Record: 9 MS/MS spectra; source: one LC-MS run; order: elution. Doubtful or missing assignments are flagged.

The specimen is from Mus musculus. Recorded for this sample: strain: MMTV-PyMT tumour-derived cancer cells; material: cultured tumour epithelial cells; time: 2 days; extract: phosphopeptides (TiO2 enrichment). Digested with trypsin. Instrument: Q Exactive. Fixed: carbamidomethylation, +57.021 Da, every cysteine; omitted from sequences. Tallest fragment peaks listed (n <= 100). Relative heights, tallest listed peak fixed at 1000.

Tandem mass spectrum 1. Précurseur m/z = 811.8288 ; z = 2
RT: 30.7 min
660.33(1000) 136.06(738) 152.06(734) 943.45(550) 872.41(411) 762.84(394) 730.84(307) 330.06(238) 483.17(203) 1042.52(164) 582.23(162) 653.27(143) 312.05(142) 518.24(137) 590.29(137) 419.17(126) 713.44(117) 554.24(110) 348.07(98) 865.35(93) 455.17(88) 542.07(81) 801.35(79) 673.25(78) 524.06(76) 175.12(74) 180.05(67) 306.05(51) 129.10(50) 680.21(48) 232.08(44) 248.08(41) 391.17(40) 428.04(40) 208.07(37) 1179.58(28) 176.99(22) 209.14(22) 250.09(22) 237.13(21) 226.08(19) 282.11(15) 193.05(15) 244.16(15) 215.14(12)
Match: S[+79.9663]M[+15.9949]EHVAPDPTGTER (0.90)
PTMs: phosphorylation on S1 and oxidation on M2; Intensity explained: 49%; Backbone bonds with an ion: 6 of 13; From protein: RB1-inducible coiled-coil protein 1 (Rb1cc1, Q9ESK9); Position in protein: 261-274; Organism: Mus musculus; Residues the ladder does not order: S1-E3, P7-D8, P9-E13
Fragment matches:
m/z 660.33: y6
m/z 943.45: y9
m/z 872.41: y8
m/z 762.84: prec-H3PO4++
m/z 483.17: b4-H3PO4
m/z 1042.52: y10
m/z 582.23: b5-H3PO4
m/z 653.27: b6-H3PO4
m/z 590.29: y11++
m/z 865.35: b8-H3PO4
m/z 175.12: y1
m/z 680.21: b5
m/z 1179.58: y11
m/z 209.14: internal HV-CO
m/z 237.13: internal HV

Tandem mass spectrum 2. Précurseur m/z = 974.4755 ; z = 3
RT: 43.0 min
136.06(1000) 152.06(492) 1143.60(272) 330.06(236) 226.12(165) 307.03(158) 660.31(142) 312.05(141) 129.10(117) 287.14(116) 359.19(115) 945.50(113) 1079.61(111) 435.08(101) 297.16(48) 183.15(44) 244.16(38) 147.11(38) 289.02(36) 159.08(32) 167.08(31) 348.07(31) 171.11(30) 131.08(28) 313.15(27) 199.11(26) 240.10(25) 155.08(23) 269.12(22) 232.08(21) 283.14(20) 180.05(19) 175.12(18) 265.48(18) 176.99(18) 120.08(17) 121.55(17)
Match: TGQAGSLSGSPKPFS[+79.9663]PQAPTPIM[+15.9949]TKPDK (0.30); else TGQAGSLSGS[+79.9663]PKPFSPQAPTPIM[+15.9949]TKPDK (0.15); else TGQAGS[+79.9663]LSGSPKPFSPQAPTPIM[+15.9949]TKPDK (0.05); else none of these (0.50)
The fragments leave the site open.
Fragment matches (top candidate):
m/z 1143.60: y10
m/z 129.10: y1-H2O
m/z 287.14: b3
m/z 359.19: y3
m/z 945.50: y8
m/z 147.11: y1
m/z 159.08: b2
m/z 131.08: a2
m/z 269.12: b3-H2O
m/z 120.08: Imm-F

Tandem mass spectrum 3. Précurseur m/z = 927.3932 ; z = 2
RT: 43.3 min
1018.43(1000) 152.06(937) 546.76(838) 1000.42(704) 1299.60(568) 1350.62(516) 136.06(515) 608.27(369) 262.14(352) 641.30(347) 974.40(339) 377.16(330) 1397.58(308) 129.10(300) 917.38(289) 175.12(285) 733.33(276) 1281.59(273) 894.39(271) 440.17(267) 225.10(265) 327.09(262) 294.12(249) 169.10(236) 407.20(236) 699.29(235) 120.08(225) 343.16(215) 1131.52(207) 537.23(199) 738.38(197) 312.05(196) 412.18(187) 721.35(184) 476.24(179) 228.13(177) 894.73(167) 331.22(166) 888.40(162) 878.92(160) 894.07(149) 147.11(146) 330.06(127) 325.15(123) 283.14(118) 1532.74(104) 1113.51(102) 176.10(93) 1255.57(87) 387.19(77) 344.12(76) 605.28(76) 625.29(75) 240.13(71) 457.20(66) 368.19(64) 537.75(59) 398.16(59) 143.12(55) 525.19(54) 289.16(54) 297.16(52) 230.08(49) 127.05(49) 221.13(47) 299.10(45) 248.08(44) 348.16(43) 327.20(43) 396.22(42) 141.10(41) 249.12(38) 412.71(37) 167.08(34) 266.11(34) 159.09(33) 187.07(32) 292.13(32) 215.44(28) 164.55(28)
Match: GGIDNPAITS[+79.9663]DQEVDDK (0.95)
PTMs: phosphorylation on S10; Intensity explained: 40%; Backbone bonds with an ion: 11 of 16; From protein: Rho GTPase-activating protein 5 (Arhgap5, P97393); Position in protein: 1210-1226; Organism: Mus musculus; Residues the ladder does not order: G1-I3, P6-A7, T9-D11
Fragment matches:
m/z 1018.43: y9-H3PO4
m/z 1299.60: y12-H3PO4
m/z 608.27: b7-NH3
m/z 262.14: y2
m/z 377.16: y3
m/z 1397.58: y12
m/z 129.10: y1-H2O
m/z 917.38: y8-H3PO4
m/z 733.33: y6
m/z 440.17: b5-NH3
m/z 699.29: y12++
m/z 343.16: b4
m/z 1131.52: y10-H3PO4
m/z 537.23: b6-NH3
m/z 738.38: b8
m/z 721.35: b8-NH3
m/z 476.24: y4
m/z 228.13: b3
m/z 147.11: y1
m/z 325.15: b4-H2O
m/z 283.14: internal NPA
m/z 605.28: y5
m/z 625.29: b7
m/z 457.20: b5
m/z 398.16: internal DNPA
m/z 396.22: internal NPAI

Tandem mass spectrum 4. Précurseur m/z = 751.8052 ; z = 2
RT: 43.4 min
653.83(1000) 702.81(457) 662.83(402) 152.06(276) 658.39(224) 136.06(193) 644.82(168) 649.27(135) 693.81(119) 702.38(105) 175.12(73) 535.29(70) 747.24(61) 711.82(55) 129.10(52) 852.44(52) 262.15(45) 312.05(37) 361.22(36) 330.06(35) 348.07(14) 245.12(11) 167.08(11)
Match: [-17.0265]-QGS[+79.9663]GRES[+79.9663]PSLVSR (0.90)
PTMs: cyclisation to pyroglutamate on the N-terminus, phosphorylation on S3 and phosphorylation on S7; Intensity explained: 27%; Backbone bonds with an ion: 4 of 12; From protein: Ataxin-2-like protein (Atxn2l, Q7TQH0); Position in protein: 331-343; Organism: Mus musculus; Residues the ladder does not order: Q1-S7, P8-L10
Fragment matches:
m/z 702.81: prec-H3PO4++
m/z 658.39: y6
m/z 175.12: y1
m/z 535.29: y10-H3PO4++
m/z 747.24: b7-H3PO4
m/z 262.15: y2
m/z 361.22: y3
m/z 245.12: y2-NH3

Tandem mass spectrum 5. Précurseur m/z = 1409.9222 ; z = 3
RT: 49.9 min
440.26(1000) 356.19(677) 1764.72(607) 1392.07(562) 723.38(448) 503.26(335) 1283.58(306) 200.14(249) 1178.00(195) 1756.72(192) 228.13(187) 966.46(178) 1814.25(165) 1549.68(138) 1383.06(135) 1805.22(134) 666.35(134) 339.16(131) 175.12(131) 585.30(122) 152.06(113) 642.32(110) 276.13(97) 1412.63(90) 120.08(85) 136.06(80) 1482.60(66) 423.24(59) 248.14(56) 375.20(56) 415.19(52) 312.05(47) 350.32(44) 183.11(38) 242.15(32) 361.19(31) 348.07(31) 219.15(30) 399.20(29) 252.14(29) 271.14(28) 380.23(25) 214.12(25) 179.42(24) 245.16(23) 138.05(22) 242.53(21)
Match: NLQFVGVNGGYES[+79.9663]PSEDSSTAENSEHESTENEGPEPPAR (0.85); else none of these (0.15)
PTMs: phosphorylation on S13; Intensity explained: 86%; Backbone bonds with an ion: 13 of 38; From protein: KN motif and ankyrin repeat domain-containing protein 2 (Kank2, Q8BX02); Position in protein: 491-529; Organism: Mus musculus; Residues the ladder does not order: N1-L2, V5-S13, P14-D17, S18-E25, S28-E30, N31-E32, P34-E35, P36-A38
Fragment matches:
m/z 440.26: y4
m/z 356.19: b3
m/z 1764.72: y34-H3PO4++
m/z 1392.07: y26++
m/z 723.38: y7
m/z 503.26: b4
m/z 1283.58: y12
m/z 200.14: a2
m/z 1178.00: y22++
m/z 228.13: b2
m/z 966.46: y9
m/z 1814.25: y35-H3PO4++
m/z 1549.68: y14
m/z 1383.06: y26-H2O++
m/z 666.35: y6
m/z 339.16: b3-NH3
m/z 175.12: y1
m/z 585.30: b5-NH3
m/z 642.32: b6-NH3
m/z 276.13: internal QF
m/z 1412.63: y13
m/z 120.08: Imm-F
m/z 423.24: y4-NH3
m/z 248.14: internal QF-CO
m/z 375.20: internal QFV
m/z 242.15: internal LQ
m/z 271.14: internal GVN
m/z 214.12: internal VN

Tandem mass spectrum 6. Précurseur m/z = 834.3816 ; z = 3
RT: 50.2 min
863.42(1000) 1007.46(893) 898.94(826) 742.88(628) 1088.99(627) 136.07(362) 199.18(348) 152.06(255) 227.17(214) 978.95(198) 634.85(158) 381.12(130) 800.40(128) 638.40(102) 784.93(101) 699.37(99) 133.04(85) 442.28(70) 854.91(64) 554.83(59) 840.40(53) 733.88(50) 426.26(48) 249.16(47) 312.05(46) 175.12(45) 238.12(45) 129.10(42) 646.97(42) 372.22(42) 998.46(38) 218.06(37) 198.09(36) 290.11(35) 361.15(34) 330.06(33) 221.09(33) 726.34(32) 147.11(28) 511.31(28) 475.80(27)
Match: LLYGCAGS[+79.9663]DSECSAVGRPVPLGR (0.98)
PTMs: phosphorylation on S8; Intensity explained: 82%; Backbone bonds with an ion: 12 of 22; From protein: Dapper homolog 3 (Dact3, Q0PHV7); Position in protein: 489-511; Organism: Mus musculus; Residues the ladder does not order: Y3-S8, G16-R17, P18-V19, P20-G22
Fragment matches:
m/z 863.42: y17-H3PO4++
m/z 1007.46: y20-H3PO4++
m/z 898.94: y18-H3PO4++
m/z 742.88: y14++
m/z 1088.99: y21-H3PO4++
m/z 199.18: a2
m/z 227.17: b2
m/z 978.95: y19-H3PO4++
m/z 634.85: y12++
m/z 381.12: internal YGC
m/z 800.40: y15++
m/z 638.40: y6
m/z 699.37: y13++
m/z 133.04: Imm-C(cam)
m/z 442.28: y4
m/z 554.83: y11++
m/z 733.88: y14-H2O++
m/z 426.26: y8++
m/z 175.12: y1
m/z 372.22: b3-H2O
m/z 218.06: internal GC
m/z 221.09: internal YG
m/z 511.31: y10++
m/z 475.80: y9++

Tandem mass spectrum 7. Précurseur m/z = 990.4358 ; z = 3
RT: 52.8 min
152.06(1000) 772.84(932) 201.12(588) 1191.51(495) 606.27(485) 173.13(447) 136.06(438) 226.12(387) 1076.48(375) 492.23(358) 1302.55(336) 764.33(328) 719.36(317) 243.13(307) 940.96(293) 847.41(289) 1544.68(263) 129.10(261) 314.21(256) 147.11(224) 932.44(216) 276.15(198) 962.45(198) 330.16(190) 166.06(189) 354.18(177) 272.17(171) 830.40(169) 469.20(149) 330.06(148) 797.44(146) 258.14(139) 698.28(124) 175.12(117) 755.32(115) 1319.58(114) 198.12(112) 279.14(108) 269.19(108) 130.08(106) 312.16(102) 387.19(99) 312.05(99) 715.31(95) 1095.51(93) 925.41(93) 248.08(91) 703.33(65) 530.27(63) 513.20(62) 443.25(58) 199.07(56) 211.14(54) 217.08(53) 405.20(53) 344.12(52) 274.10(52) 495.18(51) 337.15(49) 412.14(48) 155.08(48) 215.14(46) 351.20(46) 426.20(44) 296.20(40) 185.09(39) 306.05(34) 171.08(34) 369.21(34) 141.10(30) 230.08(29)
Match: SLLESPGLTS[+79.9663]GSDTPQQDNDQLNSEEK (0.30); else SLLESPGLTSGSDT[+79.9663]PQQDNDQLNSEEK (0.25); else SLLESPGLT[+79.9663]SGSDTPQQDNDQLNSEEK (0.20); else SLLESPGLTSGS[+79.9663]DTPQQDNDQLNSEEK (0.15)
The fragments leave the site open.
From protein: Paired mesoderm homeobox protein 1 (Prrx1, P63013); Position in protein: 63-89; Organism: Mus musculus
Fragment matches (top candidate):
m/z 772.84: y13++
m/z 201.12: b2
m/z 1191.51: y10
m/z 606.27: y5
m/z 173.13: a2
m/z 226.12: internal PQ
m/z 1076.48: y9
m/z 492.23: y4
m/z 1302.55: y11-NH3
m/z 764.33: y13-NH3++
m/z 719.36: y6
m/z 243.13: internal LE
m/z 847.41: y7
m/z 1544.68: y13
m/z 129.10: y1-H2O
m/z 314.21: b3
m/z 147.11: y1
m/z 276.15: y2
m/z 962.45: y8
m/z 330.16: internal LES
m/z 354.18: internal PQQ
m/z 469.20: internal PQQD
m/z 797.44: b8
m/z 258.14: y2-H2O
m/z 1319.58: y11
m/z 198.12: internal PQ-CO
m/z 130.08: y1-NH3
m/z 312.16: internal LES-H2O
m/z 387.19: y3-H2O
m/z 715.31: y12-H2O++
m/z 443.25: b4
m/z 199.07: internal ES-H2O
m/z 217.08: internal ES
m/z 405.20: y3
m/z 155.08: internal PG
m/z 215.14: internal LT
m/z 296.20: b3-H2O
m/z 185.09: internal SP
m/z 369.21: internal PGLT
m/z 230.08: internal DN

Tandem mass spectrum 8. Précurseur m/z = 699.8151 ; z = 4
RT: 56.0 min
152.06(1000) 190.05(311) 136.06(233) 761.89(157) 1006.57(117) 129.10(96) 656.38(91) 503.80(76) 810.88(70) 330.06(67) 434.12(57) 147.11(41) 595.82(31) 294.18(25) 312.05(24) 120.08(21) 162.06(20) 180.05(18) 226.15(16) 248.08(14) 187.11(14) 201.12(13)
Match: [+42.0106]-M[+15.9949]EDIDQSSLVSSSADS[+79.9663]PPRPPPAFK (0.85); else none of these (0.15)
PTMs: acetylation on the N-terminus, oxidation on M1 and phosphorylation on S16; Intensity explained: 45%; Backbone bonds with an ion: 7 of 24; From protein: Reticulon-4 (Rtn4, Q99P72); Position in protein: 1-25; Organism: Mus musculus; Residues the ladder does not order: E2-D3, I4-V10, S11-S16, P17-R19, P20-A23
Fragment matches:
m/z 190.05: b1
m/z 761.89: y15-H3PO4++
m/z 1006.57: y9
m/z 129.10: y1-H2O
m/z 656.38: y6
m/z 503.80: y9++
m/z 810.88: y15++
m/z 434.12: b3
m/z 147.11: y1
m/z 595.82: y11-H3PO4++
m/z 294.18: y2
m/z 120.08: Imm-F
m/z 162.06: a1
m/z 187.11: internal VS
m/z 201.12: internal SL

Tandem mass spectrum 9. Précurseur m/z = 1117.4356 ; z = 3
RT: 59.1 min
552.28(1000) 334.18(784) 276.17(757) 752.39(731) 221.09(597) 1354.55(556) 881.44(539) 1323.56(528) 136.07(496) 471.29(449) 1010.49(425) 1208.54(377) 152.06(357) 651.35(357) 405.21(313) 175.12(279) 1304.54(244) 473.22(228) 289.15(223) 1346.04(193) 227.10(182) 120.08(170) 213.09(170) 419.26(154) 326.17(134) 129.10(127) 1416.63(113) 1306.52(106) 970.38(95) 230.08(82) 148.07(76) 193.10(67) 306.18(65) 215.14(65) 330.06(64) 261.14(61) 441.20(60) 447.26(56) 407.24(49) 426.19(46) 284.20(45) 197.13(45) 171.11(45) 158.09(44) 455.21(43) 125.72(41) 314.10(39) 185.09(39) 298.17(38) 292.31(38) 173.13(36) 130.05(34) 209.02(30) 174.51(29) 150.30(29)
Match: YGLLTNTEEHEEM[+15.9949]AS[+79.9663]QDS[+79.9663]EEETVFETR (0.85); else YGLLT[+79.9663]NTEEHEEM[+15.9949]ASQDS[+79.9663]EEETVFETR (0.05); else YGLLTNT[+79.9663]EEHEEM[+15.9949]ASQDS[+79.9663]EEETVFETR (0.05)
The fragments leave the site open.
PTMs: oxidation on M13, phosphorylation on S15 and phosphorylation on S18; Intensity explained: 65%; Backbone bonds with an ion: 13 of 26; From protein: Protein FAM174C (Fam174c, Q9DAZ5); Position in protein: 79-105; Organism: Mus musculus; Residues the ladder does not order: Y1-G2, T5-E12, M13-D17, S18-E19
Fragment matches (top candidate):
m/z 552.28: y4
m/z 334.18: b3
m/z 276.17: y2
m/z 752.39: y6
m/z 221.09: b2
m/z 881.44: y7
m/z 1323.56: y11-H3PO4
m/z 1010.49: y8
m/z 1208.54: y10-H3PO4
m/z 651.35: y5
m/z 405.21: y3
m/z 175.12: y1
m/z 120.08: Imm-F
m/z 419.26: a4
m/z 326.17: y5++
m/z 1416.63: b12
m/z 1306.52: y10
m/z 193.10: a2
m/z 306.18: a3
m/z 215.14: internal LT
m/z 447.26: b4
m/z 284.20: internal GLL
m/z 197.13: internal LT-H2O
m/z 171.11: internal GL
m/z 158.09: y1-NH3